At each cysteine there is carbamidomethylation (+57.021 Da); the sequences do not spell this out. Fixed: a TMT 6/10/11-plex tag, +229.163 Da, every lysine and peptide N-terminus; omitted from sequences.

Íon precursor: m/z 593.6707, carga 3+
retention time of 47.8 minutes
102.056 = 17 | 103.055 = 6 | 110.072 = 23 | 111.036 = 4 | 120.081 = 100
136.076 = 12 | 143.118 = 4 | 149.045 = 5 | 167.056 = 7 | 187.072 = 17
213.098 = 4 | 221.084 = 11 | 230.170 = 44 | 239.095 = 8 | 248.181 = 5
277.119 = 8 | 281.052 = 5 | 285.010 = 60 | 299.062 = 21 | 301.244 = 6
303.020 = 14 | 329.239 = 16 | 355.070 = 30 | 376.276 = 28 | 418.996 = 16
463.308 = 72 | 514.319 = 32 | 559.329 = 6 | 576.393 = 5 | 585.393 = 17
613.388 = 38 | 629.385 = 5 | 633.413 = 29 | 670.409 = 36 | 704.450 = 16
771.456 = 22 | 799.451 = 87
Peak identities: 102.056: imm. E, 120.081: imm. F, 187.072: GE internal, 230.170: whole tag, 277.119: EF internal, 301.244: a(1), 329.239: b(1), 376.276: y(1), 463.308: y(2), 514.319: b(4), 576.393: y(3), 585.393: a(5), 613.388: b(5), 633.413: y(4), 670.409: b(6), 704.450: y(5), 771.456: a(7), 799.451: b(7)
Sequences that fit:
1) VAGGVGEFEAGISK (confidence 99%)
PTMs: only the fixed ones
Calculated monoisotopic mass: 1777.9980 Da
Protein match: Elongation factor 1-alpha (eef1a, Q92005)
Species: Danio rerio
Measured neutral mass: 1777.990 Da
Specificity: one end was not made by the enzyme
Order not fixed by the main ion series: A2-G4, F8-E9

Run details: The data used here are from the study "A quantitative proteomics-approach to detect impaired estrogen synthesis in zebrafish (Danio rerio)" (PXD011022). Taxonomy: Danio rerio. Sample conditions: material: liver; time: 21 days exposure. The proteins were cleaved with trypsin. The experiment used Q Exactive as its mass spectrometer.